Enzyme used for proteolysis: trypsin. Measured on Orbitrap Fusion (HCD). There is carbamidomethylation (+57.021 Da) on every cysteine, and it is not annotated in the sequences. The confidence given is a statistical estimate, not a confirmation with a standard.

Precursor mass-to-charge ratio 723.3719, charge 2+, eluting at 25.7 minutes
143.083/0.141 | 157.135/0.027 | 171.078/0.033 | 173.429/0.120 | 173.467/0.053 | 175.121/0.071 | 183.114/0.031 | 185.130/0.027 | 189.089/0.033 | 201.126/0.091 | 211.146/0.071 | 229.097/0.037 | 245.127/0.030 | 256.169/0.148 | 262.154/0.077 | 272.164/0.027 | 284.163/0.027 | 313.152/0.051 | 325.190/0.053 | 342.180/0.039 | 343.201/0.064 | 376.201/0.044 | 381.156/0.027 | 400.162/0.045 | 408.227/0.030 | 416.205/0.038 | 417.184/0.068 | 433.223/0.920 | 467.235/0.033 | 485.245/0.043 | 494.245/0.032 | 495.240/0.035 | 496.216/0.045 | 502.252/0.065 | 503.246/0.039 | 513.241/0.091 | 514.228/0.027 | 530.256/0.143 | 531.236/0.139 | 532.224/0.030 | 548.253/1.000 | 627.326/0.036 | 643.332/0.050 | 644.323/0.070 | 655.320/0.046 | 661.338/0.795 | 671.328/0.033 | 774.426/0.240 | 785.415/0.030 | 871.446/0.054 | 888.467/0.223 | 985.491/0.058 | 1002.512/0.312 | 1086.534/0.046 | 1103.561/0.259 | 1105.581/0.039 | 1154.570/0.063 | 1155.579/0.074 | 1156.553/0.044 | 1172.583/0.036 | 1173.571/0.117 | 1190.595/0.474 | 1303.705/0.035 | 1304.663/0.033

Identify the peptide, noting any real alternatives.
AAISTNNLLN(+0.98)GNSR - 99%

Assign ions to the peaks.
143.083: b2
157.135: int. AI-28
171.078: int. ST-18
175.121: y1
183.114: int. IS-18
185.130: int. AI
189.089: int. ST
201.126: int. IS
229.097: int. NN
245.127: y2-17
256.169: b3
262.154: y2
272.164: int. AIS
325.190: b4-18
342.180: int. NNL
343.201: b4
376.201: y3
433.223: y4
548.253: y5
643.332: y12-18^2+
655.320: b7-17
661.338: y6
774.426: y7
785.415: b8
871.446: y8-17
888.467: y8
985.491: y9-17
1002.512: y9
1086.534: y10-17
1103.561: y10
1172.583: y11-18
1173.571: y11-17
1190.595: y11

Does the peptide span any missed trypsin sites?
No missed cleavages.

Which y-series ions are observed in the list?
y1, y2, y3, y4, y5, y6, y7, y8, y9, y10 and y11.

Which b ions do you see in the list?
b2, b3, b4 and b8.